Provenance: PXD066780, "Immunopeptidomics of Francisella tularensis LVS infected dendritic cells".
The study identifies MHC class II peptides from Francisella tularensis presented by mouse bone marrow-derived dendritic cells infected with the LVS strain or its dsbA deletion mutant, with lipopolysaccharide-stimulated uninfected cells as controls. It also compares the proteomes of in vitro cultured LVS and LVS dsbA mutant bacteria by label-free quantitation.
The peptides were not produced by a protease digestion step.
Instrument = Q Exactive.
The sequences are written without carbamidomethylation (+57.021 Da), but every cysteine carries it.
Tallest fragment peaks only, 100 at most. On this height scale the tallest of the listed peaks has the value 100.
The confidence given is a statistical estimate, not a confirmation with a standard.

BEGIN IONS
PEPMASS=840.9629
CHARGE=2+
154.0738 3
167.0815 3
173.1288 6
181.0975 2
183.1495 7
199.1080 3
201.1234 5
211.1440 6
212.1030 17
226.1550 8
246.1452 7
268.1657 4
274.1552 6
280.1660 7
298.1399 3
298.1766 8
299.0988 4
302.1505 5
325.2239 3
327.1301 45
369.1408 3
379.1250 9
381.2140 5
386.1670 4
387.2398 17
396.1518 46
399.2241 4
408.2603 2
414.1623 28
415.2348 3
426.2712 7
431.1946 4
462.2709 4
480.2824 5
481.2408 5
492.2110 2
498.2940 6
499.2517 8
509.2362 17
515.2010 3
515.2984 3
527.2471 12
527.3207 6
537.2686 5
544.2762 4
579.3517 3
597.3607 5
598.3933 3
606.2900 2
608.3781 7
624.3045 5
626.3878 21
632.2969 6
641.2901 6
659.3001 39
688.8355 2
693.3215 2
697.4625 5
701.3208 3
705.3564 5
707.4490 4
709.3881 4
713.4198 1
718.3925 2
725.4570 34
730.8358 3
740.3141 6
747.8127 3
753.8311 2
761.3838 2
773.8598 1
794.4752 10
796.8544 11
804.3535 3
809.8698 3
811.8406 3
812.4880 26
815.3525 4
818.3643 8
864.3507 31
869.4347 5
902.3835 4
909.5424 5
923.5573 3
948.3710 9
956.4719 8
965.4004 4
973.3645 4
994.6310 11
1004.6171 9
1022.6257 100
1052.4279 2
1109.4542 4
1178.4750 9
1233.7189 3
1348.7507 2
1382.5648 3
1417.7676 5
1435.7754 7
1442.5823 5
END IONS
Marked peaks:
226.1550,b2
246.1452,y2
280.1660,int(PTV-H2O)
298.1766,int(PTV)
327.1301,int(PND)
399.2241,int(PTVT)
408.2603,b4-H2O
414.1623,int(PNDS)
426.2712,b4
498.2940,int(PTVTV)
527.2471,int(PNDSI)
527.3207,b5
537.2686,int(PLPND)
597.3607,int(PTVTVV)
598.3933,a6
608.3781,b6-H2O
626.3878,b6
641.2901,y6-H2O
659.3001,y6
697.4625,a7
707.4490,b7-H2O
709.3881,b14-H2O++
718.3925,b14++
725.4570,b7
794.4752,b8-H2O
812.4880,b8
869.4347,y8
909.5424,b9
956.4719,y9
994.6310,a10
1004.6171,b10-H2O
1022.6257,b10
1233.7189,b12
1348.7507,b13
1417.7676,b14-H2O
1435.7754,b14
ID: KPTVTVVSPLPNDSIN - almost certain, 99%
Theoretical neutral mass: 1679.9094 Da
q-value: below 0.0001
Species: Mus musculus